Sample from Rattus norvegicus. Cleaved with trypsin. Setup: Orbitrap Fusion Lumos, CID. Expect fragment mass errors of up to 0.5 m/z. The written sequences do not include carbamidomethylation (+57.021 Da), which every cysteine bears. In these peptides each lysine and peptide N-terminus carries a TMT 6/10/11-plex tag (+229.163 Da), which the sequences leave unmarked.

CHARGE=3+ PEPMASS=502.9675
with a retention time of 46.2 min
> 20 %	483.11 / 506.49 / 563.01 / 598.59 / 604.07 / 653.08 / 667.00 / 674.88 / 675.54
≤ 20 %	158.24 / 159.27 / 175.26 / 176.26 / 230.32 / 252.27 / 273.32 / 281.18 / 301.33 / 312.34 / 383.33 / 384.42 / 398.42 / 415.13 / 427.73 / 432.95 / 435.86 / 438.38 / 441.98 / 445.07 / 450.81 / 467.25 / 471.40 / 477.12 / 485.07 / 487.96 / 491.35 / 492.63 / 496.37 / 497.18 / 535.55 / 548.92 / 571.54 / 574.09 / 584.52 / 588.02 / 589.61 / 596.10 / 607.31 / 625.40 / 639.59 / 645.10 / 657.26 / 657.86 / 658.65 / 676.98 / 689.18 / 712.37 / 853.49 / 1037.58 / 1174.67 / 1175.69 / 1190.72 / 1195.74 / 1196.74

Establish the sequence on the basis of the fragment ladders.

Precursor (3+) at m/z 502.9675: neutral mass 1505.881 Da.

y ladder, read from the C-terminal end, beginning with water plus a proton (19.018):
y1 175.26: +156.24 = R
y2 312.34: +137.08 = H
y3 383.33: +70.99 = A
y4 496.37: +113.04 = L/I
y5 625.40: +129.03 = E
y6 712.37: +86.97 = S
Subtract the last y ion from the whole peptide (MH+): 794.52 = a gap, not read here

b series, reading in from the N-terminus, initial value a proton (1.007):
b1 301.33: +300.32 = A with the terminal +229.16
b2 438.38: +137.05 = H
b ion 1195.74: +757.36 = a gap, not read here
From the last b ion to the whole peptide (MH+ - H2O): 293.14 = possibly H + R (order not shown)

b 438.38 plus y 712.37 differs from the neutral mass plus two protons by 357.15 = K(+229.16)

Record: peptide AHKSEIAHR, matched; mass 1505.883 Da, calculated. Telling L from I takes more than these masses.

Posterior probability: 99%
Annotated peaks:
667.00	b8++
598.59	b7++
563.01	b6++
506.49	b5++
604.07	y8++
175.26	y1
496.37	y4
398.42	b3++
535.55	y7++
301.33	b1
712.37	y6
441.98	b4++
1195.74	b7
438.38	b2
273.32	a1
383.33	y3
432.95	b4-H2O++
158.24	y1-NH3
312.34	y2
625.40	y5
1196.74	b7 isotope